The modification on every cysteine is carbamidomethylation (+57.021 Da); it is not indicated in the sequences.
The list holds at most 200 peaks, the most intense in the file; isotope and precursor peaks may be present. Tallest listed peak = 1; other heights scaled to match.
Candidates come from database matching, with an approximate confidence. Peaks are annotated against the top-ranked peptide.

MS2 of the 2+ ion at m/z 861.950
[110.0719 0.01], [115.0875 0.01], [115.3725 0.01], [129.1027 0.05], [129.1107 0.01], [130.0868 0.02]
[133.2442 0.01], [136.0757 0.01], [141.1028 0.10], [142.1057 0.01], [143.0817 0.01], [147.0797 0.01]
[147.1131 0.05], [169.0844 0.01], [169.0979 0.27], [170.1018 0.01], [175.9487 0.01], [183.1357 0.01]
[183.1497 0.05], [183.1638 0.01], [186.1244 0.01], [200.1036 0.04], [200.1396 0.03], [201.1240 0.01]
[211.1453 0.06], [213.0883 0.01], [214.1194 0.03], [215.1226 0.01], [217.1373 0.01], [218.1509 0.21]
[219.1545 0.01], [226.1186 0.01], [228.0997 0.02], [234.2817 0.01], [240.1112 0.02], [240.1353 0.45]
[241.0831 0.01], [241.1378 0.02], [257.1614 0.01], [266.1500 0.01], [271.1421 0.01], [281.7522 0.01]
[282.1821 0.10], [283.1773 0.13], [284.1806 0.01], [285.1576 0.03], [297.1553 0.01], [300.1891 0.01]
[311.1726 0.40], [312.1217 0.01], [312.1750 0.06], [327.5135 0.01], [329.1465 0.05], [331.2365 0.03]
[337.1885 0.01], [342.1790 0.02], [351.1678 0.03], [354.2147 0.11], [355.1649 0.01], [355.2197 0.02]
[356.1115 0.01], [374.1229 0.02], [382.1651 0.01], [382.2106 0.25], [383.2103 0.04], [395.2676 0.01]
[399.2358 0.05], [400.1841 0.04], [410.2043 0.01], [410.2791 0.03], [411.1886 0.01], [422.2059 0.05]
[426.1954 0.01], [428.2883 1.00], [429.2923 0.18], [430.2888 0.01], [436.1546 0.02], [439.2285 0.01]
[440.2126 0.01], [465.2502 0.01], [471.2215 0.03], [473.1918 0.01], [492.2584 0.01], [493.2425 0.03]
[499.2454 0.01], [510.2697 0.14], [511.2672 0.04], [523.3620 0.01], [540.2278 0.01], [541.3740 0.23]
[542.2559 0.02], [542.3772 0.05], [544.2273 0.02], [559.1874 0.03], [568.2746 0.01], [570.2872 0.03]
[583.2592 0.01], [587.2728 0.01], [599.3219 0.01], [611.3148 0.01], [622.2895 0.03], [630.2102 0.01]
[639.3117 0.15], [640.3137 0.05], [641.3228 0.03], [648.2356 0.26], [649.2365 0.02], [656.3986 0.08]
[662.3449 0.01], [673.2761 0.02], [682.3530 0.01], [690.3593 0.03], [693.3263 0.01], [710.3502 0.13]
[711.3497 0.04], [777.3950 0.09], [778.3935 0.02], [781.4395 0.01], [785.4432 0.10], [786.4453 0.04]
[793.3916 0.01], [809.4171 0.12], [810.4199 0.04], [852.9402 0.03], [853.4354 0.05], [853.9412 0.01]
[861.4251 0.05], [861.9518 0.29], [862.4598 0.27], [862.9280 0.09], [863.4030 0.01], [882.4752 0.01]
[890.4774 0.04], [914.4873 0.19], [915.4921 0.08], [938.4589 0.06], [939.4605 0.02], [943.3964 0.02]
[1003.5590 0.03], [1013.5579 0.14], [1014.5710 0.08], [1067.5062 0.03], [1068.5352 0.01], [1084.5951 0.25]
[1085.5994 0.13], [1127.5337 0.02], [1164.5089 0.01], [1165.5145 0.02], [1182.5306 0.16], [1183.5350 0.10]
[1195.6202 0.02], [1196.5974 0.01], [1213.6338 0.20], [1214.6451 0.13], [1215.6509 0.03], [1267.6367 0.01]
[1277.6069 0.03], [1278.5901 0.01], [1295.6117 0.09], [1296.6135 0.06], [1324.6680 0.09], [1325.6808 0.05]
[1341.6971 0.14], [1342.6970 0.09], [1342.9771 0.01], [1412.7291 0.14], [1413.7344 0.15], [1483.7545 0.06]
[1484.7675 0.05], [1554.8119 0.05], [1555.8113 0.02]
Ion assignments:
147.1131  y1
218.1509  y2
331.2365  y3
428.2883  y4
541.3740  y5
656.3986  y6
785.4432  y7
914.4873  y8
1013.5579  y9
1084.5951  y10
1213.6338  y11
1341.6971  y12
1412.7291  y13
1554.8119  y15
169.0979  b2
240.1353  b3
311.1726  b4
382.2106  b5
510.2697  b6
639.3117  b7
710.3502  b8
809.4171  b9
938.4589  b10
1067.5062  b11
1182.5306  b12
1295.6117  b13
129.1027  y1-H2O
130.0868  y1-NH3
200.1396  y2-H2O
201.1240  y2-NH3
410.2791  y4-H2O
1195.6202  y11-H2O
1324.6680  y12-NH3
662.3449  y12-H2O(2+)
492.2584  b6-H2O
493.2425  b6-NH3
622.2895  b7-NH3
693.3263  b8-NH3
1165.5145  b12-NH3
1277.6069  b13-H2O
1278.5901  b13-NH3
141.1028  a2
283.1773  a4
354.2147  a5
611.3148  a7
682.3530  a8
852.9402  precursor-H2O(2+)
853.4354  precursor-NH3(2+)
861.9518  precursor(2+)
115.0875  int AA-CO
143.0817  int AA
183.1497  int IP-CO
200.1036  int AQ
211.1453  int IP
214.1194  int AAA
271.1421  int AAQ
282.1821  int PIA
285.1576  int AAAA
329.1465  int AQE
342.1790  int AAAQ
356.1115  int EED-H2O
374.1229  int EED
395.2676  int IPIA
400.1841  int AAQE
473.1918  int VEED
142.1057  a2 M+1
170.1018  b2 M+1
215.1226  int AAA M+1
219.1545  y2 M+1
241.1378  b3 M+1
284.1806  a4 M+1
312.1750  b4 M+1
355.2197  a5 M+1
383.2103  b5 M+1
429.2923  y4 M+1
542.3772  y5 M+1
640.3137  b7 M+1
641.3228  b7 M+2
711.3497  b8 M+1
786.4453  y7 M+1
810.4199  b9 M+1
853.9412  precursor-NH3(2+) M+1
862.4598  precursor(2+) M+1
915.4921  y8 M+1
939.4605  b10 M+1
1085.5994  y10 M+1
1183.5350  b12 M+1
1214.6451  y11 M+1
1215.6509  y11 M+2
1296.6135  b13 M+1
1325.6808  y12-NH3 M+1
1342.6970  y12 M+1
1413.7344  y13 M+1
1555.8113  y15 M+1
ID: PAAAAQEAVEEDIPIAK (99%)
Theoretical neutral mass: 1721.8836 Da; Share of listed intensity explained: 83%; Bond coverage: 15 of 16; Order not fixed by the main ion series: P1-A2

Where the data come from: The sample originates from Homo sapiens. Method used for fragmentation: HCD.